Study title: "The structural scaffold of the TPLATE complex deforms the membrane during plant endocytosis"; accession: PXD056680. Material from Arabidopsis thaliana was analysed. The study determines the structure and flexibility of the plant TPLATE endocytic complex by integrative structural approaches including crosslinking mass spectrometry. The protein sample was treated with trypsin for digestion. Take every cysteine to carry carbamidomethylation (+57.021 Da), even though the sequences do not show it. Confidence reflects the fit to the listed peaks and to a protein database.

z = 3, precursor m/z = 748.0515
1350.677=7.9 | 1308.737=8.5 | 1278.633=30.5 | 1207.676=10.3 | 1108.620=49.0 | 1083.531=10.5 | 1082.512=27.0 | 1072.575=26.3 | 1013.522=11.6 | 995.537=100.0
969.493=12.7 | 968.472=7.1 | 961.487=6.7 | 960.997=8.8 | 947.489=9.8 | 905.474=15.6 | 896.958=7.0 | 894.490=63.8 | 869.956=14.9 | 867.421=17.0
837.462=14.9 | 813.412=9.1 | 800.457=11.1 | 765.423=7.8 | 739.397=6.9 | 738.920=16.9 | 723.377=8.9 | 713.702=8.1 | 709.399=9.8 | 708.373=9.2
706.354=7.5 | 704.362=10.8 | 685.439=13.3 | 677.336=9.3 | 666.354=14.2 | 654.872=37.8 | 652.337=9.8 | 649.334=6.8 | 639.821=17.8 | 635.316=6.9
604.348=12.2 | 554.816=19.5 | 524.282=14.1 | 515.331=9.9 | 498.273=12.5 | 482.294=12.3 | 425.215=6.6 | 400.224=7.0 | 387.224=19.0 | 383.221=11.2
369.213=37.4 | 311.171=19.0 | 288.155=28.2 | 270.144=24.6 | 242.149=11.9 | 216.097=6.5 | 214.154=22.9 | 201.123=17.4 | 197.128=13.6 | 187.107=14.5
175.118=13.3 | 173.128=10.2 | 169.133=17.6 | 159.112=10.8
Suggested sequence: QIPVNNVQAPVNTYQDTAAAK
Conf.: 90%
Other possibilities: n/a
Molecular formula: C97H156N28O33; Precursor error: -2.8 ppm; Intensity explained: 20%; Bonds covered: 8 of 20; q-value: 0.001; Neutral mass: 2241.133 Da; Termini: one end was not made by the enzyme; Stretches of unproven order: Q1-I2, P3-N6, Q8-A9, P10-V11, Q15-K21
Annotation:
y2-NH3 201.12
a2 214.15
b2 242.15
y8-H2O²⁺ 425.22
y12²⁺ 639.82
b6-NH3 649.33
b6 666.35
y7 704.36
b7 765.42
y8 867.42
b9-NH3 947.49
y9 968.47
y10 1082.51
y12 1278.63